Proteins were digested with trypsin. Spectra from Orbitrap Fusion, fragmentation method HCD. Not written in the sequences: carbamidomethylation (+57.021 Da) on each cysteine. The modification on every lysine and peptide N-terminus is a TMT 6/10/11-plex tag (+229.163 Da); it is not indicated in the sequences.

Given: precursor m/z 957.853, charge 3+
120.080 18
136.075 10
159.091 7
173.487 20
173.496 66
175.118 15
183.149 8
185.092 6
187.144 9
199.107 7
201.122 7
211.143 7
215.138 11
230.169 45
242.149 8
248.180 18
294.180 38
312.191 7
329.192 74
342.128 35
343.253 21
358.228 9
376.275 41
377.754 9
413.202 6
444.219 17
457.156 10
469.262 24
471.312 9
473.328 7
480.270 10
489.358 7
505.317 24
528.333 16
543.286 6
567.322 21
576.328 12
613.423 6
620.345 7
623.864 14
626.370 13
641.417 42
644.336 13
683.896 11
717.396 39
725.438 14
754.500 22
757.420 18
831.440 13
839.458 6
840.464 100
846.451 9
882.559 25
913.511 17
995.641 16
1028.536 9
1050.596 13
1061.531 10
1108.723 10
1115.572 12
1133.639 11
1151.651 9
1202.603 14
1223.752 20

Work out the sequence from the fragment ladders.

Since the precursor at m/z 957.853 has charge 3+, its neutral mass is 2870.537 Da.

y ions: C-terminus first, starting mass water plus a proton (19.018):
y1 376.275: +357.257 = K(+229.16)
y2 505.317: +129.042 = E
y3 620.345: +115.028 = D
y4 717.396: +97.051 = P
y5 831.440: +114.044 = N
y7 1061.531: +230.091 = a gap that could be E + T, or M + V
End of the y ladder to MH+: 1810.01 = a gap (residues unknown)

With a proton (1.007) as the starting point, the b ladder from the N-terminus reads:
b1 358.228: +357.221 = Q with the terminal +229.16
b2 471.312: +113.084 = L/I
b3 528.333: +57.021 = G
b4 641.417: +113.084 = L/I
b5 754.500: +113.083 = L/I
b6 882.559: +128.059 = Q
b7 995.641: +113.082 = L/I
b8 1108.723: +113.082 = L/I
b9 1223.752: +115.029 = D

Across the two ladders, b 1223.752 to the complement of y 1061.531: 587.27 = a gap (residues unknown)

These steps get as far as QLGLLQLLD[587.27][230.091]NPDEK, leaving the gaps open. L = Leu or Ile.

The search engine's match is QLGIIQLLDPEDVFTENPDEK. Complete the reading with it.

587.27 = PEDVF (calculated 587.259)
230.091 = TE (calculated 230.090)
The whole peptide comes to 2870.532 Da, against 2870.537 measured.

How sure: 0.99
Assigned peaks:
120.080: Imm-F
230.169: whole tag
342.128: int(DPE)
358.228: b1
376.275: y1
457.156: int(DPED)
471.312: b2
505.317: y2
528.333: b3
613.423: a4
620.345: y3
641.417: b4
717.396: y4
754.500: b5
831.440: y5
882.559: b6
995.641: b7
1061.531: y7
1108.723: b8
1223.752: b9